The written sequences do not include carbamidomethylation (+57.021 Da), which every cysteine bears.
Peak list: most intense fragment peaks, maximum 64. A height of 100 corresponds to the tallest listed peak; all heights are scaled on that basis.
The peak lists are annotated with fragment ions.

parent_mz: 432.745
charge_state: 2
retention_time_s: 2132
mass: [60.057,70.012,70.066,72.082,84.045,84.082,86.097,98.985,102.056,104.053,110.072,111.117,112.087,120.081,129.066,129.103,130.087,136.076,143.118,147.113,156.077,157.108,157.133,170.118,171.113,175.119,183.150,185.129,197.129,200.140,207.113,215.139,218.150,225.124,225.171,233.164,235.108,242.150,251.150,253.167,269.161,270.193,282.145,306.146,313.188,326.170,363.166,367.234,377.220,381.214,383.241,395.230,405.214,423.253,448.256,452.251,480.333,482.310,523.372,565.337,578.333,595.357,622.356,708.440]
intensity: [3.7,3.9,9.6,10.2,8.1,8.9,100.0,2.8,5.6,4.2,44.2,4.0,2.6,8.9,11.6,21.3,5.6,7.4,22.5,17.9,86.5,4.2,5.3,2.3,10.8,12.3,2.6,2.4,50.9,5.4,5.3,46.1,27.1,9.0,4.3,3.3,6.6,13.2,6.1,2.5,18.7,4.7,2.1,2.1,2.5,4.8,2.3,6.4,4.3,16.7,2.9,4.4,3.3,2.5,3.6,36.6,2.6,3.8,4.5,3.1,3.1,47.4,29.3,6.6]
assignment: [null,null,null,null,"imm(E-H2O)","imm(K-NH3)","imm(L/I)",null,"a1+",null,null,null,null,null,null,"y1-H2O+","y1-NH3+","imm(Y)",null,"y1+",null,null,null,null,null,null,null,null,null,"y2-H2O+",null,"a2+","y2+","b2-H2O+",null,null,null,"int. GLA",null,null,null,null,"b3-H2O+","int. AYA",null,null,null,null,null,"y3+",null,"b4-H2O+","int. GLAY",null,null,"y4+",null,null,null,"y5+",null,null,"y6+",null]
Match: EIGLAYAK [0.99]
Mods: none | Monoisotopic mass: 863.4753 Da | Bonds covered: 6 of 7 | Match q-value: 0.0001 | Precursor neutral mass: 863.475 Da

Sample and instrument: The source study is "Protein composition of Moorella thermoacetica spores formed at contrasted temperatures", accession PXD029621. The sample was sourced from Moorella thermoacetica ATCC 39073. Conditions of this sample: strain: ATCC 39073; material: spores; treatment: sporulation at 55 °C; medium: meat liver agar; extract: total spore protein extract. The protease used was trypsin. The spectra come from Exactive Plus, and fragmentation was by HCD.